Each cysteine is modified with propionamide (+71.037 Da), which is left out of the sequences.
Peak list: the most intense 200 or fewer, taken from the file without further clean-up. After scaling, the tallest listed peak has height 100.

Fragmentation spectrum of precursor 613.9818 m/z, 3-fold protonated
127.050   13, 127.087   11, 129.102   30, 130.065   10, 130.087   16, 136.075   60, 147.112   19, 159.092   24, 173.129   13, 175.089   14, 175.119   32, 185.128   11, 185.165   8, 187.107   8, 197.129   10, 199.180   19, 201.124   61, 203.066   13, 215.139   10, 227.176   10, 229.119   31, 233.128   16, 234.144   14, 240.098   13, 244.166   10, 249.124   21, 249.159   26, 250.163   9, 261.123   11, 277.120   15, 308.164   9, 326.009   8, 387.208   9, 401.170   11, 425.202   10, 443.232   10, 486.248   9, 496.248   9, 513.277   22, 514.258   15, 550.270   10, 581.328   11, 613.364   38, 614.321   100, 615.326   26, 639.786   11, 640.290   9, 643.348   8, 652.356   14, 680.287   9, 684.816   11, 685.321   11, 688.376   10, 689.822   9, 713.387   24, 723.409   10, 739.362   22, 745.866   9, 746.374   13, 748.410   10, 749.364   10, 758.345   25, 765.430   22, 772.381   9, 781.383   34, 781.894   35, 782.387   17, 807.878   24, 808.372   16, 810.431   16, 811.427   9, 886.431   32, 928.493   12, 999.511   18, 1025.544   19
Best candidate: DDLGLITSSQSAAYAISK
Conf.: almost certain
Close rivals: none found
Precursor error: -1.4 ppm | Share of listed intensity explained: 24% | Bond coverage: 9 of 17 | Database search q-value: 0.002 | Protein: Solute carrier family 37 member 4 (SLC37A4, A0A3Q1LIP1) | Residues: 47-64 | Observed mass: 1838.924 Da
Fragment matches:
| m/z | ion |
|---|---|
| 129.10 | y_1-H2O |
| 130.09 | y_1-NH3 |
| 136.08 | Y immonium |
| 147.11 | y_1 |
| 201.12 | y_4-NH3 2+ |
| 203.07 | a_2 |
| 234.14 | y_2 |
| 401.17 | b_4 |
| 496.25 | b_5-H2O |
| 514.26 | b_5 |
| 581.33 | y_5 |
| 652.36 | y_6 |
| 723.41 | y_7 |
| 810.43 | y_8 |
| 811.43 | y_8 isotope |
| 1025.54 | y_10 |

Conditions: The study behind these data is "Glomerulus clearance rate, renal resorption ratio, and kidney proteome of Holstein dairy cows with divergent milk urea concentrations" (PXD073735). The analysed material came from Bos taurus. Sample conditions: strain: German Holstein; material: kidney cortex and medulla; medium: total mixed ration, 15% crude protein. Protein digestion was performed with trypsin. Source instrument: Q Exactive HF.